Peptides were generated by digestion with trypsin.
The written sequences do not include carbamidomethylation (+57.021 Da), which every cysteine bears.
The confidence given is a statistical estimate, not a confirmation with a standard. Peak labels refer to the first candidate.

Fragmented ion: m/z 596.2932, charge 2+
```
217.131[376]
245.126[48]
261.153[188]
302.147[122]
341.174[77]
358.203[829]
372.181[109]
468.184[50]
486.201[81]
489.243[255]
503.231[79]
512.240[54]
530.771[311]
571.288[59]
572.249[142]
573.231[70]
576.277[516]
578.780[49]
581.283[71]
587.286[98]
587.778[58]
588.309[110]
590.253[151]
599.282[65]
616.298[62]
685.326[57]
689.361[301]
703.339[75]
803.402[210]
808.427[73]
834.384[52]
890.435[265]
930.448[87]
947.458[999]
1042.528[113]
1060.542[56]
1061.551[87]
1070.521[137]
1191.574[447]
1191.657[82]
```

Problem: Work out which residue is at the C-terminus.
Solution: It is lysine (K).

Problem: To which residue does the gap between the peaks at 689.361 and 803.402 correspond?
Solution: The gap amounts to 114.041; the matching residue is asparagine (N) at residue mass 114.043.

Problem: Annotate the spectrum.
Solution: a2 = 217.131 | b2 = 245.126 | y2 = 261.153 | b3 = 302.147 | y3-NH3 = 341.174 | y3 = 358.203 | b5-NH3 = 486.201 | y4 = 489.243 | b5 = 503.231 | y10 2+ = 530.771 | y5 = 576.277 | parent-H2O 2+ = 587.286 | parent-NH3 2+ = 587.778 | a6 = 588.309 | b6-NH3 = 599.282 | b6 = 616.298 | b7-H2O = 685.326 | y6 = 689.361 | b7 = 703.339 | y7 = 803.402 | b8 = 834.384 | y8 = 890.435 | y9-NH3 = 930.448 | y9 = 947.458 | y10-H2O = 1042.528 | y10 = 1060.542 | parent = 1191.574

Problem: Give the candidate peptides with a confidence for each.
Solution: MLGSNISMPNK
Assignment confidence: very high